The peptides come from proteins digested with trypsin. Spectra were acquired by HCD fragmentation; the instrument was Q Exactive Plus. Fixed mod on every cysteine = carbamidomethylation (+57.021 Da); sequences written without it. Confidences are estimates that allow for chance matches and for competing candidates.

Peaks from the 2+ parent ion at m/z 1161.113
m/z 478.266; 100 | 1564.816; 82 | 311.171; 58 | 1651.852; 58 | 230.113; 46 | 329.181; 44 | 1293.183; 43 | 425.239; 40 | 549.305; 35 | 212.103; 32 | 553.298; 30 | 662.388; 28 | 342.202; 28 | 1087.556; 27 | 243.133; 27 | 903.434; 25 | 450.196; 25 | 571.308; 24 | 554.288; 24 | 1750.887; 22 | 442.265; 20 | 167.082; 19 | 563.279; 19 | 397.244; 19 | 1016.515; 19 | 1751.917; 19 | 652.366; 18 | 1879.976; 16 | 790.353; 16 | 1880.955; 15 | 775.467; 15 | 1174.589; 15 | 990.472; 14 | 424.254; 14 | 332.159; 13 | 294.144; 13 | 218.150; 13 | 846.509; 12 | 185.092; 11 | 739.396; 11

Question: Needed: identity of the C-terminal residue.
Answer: Lysine, K.

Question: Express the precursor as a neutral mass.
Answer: 2320.211 Da; that is (m/z − 1.00728) times 2.

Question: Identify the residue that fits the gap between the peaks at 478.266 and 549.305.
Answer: It works out to 71.039, which fits alanine (A) (residue mass 71.037).

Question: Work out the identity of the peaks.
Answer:
218.150: y2
478.266: y4
549.305: y5
662.388: y6
775.467: y7
846.509: y8
1564.816: y15
1651.852: y16
1879.976: y18
230.113: b2
329.181: b3
442.265: b4
571.308: b5
212.103: b2-H2O
311.171: b3-H2O
424.254: b4-H2O
425.239: b4-NH3
553.298: b5-H2O
554.288: b5-NH3
652.366: b6-H2O
739.396: b7-H2O
167.082: internal-SP-H2O
185.092: internal-SP
243.133: internal-IE
332.159: internal-APY
342.202: internal-VIE

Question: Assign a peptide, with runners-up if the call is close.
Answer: QTVIEVSPGGGYWTAILAPYAK
ID confidence: firm